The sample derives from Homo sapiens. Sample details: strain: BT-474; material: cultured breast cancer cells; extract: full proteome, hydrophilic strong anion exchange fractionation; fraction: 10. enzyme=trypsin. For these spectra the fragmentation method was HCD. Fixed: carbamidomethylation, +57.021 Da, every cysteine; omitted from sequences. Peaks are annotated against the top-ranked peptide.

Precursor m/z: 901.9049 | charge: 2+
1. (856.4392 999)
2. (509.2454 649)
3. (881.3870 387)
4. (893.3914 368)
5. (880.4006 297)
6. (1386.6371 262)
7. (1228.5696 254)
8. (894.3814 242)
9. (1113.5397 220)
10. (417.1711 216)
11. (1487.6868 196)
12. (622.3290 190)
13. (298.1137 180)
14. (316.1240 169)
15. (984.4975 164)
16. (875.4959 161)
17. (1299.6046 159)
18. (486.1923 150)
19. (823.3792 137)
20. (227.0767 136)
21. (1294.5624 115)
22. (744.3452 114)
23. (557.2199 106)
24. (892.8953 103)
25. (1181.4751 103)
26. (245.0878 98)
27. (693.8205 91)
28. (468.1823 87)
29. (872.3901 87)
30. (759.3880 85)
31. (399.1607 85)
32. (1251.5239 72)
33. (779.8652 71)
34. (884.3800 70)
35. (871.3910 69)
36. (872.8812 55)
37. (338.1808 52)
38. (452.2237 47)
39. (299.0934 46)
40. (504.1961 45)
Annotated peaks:
338.1808  y(2)+
452.2237  y(3)+
509.2454  y(4)+
622.3290  y(5)+
759.3880  y(6)+
856.4392  y(7)+
984.4975  y(8)+
1113.5397  y(9)+
1228.5696  y(10)+
1299.6046  y(11)+
1386.6371  y(12)+
693.8205  y(12)++
1487.6868  y(13)+
744.3452  y(13)++
779.8652  y(14)++
823.3792  y(15)++
245.0878  b(2)+
316.1240  b(3)+
417.1711  b(4)+
1181.4751  b(11)+
1294.5624  b(12)+
227.0767  b(2)-H2O+
298.1137  b(3)-H2O+
399.1607  b(4)-H2O+
486.1923  b(5)-H2O+
892.8953  prec-H2O++
893.3914  prec-NH3++
Call: (+43.01)-NSATSADEQPHIGNYR
How sure: 99%
Monoisotopic mass: 1801.7980 Da; Intensity explained: 76%; Protein's organism: Homo sapiens; Observed mass: 1801.795 Da; Residues the ladder does not order: Y15-R16